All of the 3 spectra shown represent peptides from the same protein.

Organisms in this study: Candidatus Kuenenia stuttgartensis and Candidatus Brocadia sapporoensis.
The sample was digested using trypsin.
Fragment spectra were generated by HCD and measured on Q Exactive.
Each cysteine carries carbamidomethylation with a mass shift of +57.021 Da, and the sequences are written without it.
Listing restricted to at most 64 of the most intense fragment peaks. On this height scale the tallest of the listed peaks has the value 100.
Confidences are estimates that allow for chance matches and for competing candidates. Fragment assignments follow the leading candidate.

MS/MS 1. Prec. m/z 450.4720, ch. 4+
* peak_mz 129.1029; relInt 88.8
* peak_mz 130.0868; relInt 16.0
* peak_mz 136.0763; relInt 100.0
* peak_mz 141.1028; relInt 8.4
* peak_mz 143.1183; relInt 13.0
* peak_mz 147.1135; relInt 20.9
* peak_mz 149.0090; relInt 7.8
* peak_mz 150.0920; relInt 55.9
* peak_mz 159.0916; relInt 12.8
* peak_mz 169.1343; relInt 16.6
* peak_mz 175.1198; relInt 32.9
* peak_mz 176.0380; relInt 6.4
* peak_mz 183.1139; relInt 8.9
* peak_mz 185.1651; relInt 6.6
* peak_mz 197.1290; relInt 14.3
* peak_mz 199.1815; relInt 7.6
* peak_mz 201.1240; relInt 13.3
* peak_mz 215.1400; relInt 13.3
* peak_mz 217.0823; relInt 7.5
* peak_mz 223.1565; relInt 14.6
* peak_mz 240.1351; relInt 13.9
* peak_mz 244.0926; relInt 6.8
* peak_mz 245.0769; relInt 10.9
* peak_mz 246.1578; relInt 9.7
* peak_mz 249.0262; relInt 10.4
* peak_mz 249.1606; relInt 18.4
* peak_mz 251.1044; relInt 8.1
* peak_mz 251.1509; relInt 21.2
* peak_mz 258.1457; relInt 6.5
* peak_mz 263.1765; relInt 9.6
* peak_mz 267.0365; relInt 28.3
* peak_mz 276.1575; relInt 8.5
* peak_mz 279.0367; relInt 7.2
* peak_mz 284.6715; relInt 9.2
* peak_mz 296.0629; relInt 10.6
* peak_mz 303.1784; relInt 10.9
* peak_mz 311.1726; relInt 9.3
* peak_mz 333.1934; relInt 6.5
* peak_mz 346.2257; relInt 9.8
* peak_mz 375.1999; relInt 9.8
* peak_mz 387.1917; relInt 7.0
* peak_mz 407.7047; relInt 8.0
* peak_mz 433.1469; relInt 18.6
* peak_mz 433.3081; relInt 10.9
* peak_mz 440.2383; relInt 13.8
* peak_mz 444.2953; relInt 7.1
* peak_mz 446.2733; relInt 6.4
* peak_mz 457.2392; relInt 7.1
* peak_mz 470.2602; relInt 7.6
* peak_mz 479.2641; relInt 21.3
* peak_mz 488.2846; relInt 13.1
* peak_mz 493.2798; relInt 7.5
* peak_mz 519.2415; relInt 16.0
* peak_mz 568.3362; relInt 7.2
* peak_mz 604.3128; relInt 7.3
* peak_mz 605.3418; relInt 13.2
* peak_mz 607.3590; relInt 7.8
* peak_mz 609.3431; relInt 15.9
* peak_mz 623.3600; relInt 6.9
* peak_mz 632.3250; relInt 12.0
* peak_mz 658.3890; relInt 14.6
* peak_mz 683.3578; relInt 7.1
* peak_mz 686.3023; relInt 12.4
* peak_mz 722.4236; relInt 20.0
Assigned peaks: 129.10 is y1-H2O | 130.09 is y1-NH3 | 136.08 is immonium Y | 147.11 is y1 | 223.16 is a2 | 240.14 is b4++ | 251.15 is b2 | 276.16 is y4-NH3++ | 284.67 is y4++ | 346.23 is b3-H2O | 407.70 is y6++ | 457.24 is y7++ | 479.26 is b4 | 568.34 is y4 | 683.36 is y5
Proposed peptide: HLLDYDEVMDHQRK
Reliability: 99%

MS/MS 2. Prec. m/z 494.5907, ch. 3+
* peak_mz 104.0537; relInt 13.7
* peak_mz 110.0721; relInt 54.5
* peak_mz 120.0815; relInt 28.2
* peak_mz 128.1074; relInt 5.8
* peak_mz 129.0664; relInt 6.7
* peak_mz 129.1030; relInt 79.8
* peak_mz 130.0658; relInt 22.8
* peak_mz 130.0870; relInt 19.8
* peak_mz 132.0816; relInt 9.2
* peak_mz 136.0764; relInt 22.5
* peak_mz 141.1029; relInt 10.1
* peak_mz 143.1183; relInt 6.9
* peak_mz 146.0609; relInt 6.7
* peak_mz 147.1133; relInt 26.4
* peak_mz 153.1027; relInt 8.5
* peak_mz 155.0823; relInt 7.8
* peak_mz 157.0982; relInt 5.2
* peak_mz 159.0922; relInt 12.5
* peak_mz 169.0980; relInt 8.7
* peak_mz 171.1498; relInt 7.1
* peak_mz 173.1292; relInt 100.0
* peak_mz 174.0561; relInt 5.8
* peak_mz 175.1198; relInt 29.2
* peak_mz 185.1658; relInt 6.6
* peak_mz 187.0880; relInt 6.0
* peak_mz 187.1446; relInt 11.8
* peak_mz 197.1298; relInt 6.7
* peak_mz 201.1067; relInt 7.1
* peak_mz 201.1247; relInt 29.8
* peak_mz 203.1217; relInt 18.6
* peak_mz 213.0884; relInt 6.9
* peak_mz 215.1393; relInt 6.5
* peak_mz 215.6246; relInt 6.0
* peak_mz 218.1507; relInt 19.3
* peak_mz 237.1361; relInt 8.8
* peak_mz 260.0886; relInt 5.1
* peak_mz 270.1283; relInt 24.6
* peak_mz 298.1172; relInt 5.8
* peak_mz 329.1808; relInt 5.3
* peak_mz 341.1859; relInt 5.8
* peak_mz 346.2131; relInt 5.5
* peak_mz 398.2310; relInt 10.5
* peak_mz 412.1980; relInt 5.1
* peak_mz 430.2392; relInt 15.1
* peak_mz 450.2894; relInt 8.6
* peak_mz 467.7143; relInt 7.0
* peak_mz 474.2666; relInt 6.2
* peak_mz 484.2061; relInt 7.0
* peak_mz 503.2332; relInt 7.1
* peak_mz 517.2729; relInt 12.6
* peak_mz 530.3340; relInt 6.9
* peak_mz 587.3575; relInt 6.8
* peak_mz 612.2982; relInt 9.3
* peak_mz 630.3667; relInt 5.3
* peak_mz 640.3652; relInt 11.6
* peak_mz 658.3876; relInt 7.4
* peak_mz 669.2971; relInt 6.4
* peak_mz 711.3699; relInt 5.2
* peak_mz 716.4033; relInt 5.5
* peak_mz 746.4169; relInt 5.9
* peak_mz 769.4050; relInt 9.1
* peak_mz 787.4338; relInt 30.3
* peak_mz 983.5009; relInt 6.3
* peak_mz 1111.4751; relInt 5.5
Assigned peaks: 110.07 is immonium H | 129.10 is y1-H2O | 130.09 is y1-NH3 | 147.11 is y1 | 159.09 is immonium W | 201.12 is y2-NH3 | 218.15 is y2 | 260.09 is internal SDG | 298.12 is b2-NH3 | 329.18 is y3-NH3 | 346.21 is y3 | 398.23 is y7++ | 467.71 is b8-H2O++ | 503.23 is b9-H2O++ | 530.33 is y5 | 658.39 is y6 | 669.30 is b6-H2O
Proposed peptide: QWSDGLHQAIQAK
Reliability: 99%

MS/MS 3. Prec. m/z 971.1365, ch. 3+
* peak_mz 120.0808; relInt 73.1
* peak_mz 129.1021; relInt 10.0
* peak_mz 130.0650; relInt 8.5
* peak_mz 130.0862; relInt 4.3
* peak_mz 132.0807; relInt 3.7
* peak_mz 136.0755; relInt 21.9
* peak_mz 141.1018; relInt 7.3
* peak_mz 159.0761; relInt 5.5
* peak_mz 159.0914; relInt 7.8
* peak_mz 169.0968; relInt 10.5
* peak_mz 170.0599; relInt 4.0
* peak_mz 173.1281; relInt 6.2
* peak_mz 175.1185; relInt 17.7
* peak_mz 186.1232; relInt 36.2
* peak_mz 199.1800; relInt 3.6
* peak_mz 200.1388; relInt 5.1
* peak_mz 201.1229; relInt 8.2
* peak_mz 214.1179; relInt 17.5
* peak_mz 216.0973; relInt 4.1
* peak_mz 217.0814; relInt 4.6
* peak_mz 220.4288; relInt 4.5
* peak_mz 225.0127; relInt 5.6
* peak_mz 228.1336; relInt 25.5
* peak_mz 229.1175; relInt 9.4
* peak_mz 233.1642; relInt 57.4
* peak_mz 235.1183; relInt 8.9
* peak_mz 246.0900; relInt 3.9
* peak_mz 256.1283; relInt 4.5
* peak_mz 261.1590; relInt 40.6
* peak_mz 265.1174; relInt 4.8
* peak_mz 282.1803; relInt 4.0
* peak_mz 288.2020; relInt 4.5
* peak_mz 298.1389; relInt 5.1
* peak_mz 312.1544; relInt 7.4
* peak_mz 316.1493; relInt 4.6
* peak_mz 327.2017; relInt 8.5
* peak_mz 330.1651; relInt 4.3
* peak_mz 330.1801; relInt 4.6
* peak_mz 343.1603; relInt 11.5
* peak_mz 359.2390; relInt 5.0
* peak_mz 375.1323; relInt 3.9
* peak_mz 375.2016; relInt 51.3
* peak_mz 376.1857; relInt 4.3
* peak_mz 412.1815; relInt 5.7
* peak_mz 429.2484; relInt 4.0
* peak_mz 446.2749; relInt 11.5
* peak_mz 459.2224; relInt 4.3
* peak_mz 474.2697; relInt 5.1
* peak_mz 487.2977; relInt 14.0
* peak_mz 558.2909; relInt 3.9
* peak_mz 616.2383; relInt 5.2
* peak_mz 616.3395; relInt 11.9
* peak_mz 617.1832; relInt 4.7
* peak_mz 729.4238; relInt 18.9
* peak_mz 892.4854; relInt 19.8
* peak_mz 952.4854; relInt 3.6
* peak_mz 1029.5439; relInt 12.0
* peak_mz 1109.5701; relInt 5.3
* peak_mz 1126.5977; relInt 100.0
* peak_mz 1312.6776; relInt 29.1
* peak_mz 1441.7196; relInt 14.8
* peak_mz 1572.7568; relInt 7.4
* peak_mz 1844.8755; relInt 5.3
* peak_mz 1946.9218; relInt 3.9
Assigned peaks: 120.08 is immonium F | 136.08 is immonium Y | 159.08 is internal TG | 159.09 is immonium W | 173.13 is internal SL-CO | 175.12 is y1 | 186.12 is internal NV-CO | 200.14 is internal LN-CO | 201.12 is internal SL | 214.12 is internal NV | 216.10 is internal TN | 217.08 is internal ES | 228.13 is internal LN | 229.12 is internal VE | 233.16 is a2 | 235.12 is internal PH | 246.09 is internal NM | 261.16 is b2 | 265.12 is internal YT | 288.20 is y2 | 298.14 is internal VES-H2O | 312.15 is internal ESL-H2O | 316.15 is internal VES | 327.20 is internal LNV | 330.17 is internal ESL | 343.16 is internal NVE | 359.24 is y3 | 375.13 is internal NME | 375.20 is b3 | 446.27 is a4 | 474.27 is b4 | 487.30 is y4 | 616.34 is y5 | 729.42 is y6 | 892.49 is y7 | 1029.54 is y8 | 1109.57 is y9-NH3 | 1126.60 is y9 | 1312.68 is y10 | 1441.72 is y11 | 1572.76 is y12 | 1844.88 is y15
Proposed peptide: FLNVESLYTGTNMEWPHYIEQALR
Reliability: 99%

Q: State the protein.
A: Protein translocase subunit SecA (secA, Q1PUK6, Kuenenia stuttgartiensis).

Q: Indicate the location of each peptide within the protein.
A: FLNVESLYTGTNMEWPHYIEQALR (282-305), QWSDGLHQAIQAK (338-350), HLLDYDEVMDHQRK (605-618).

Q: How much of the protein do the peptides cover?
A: That is 51 of 880 residues, so 6%.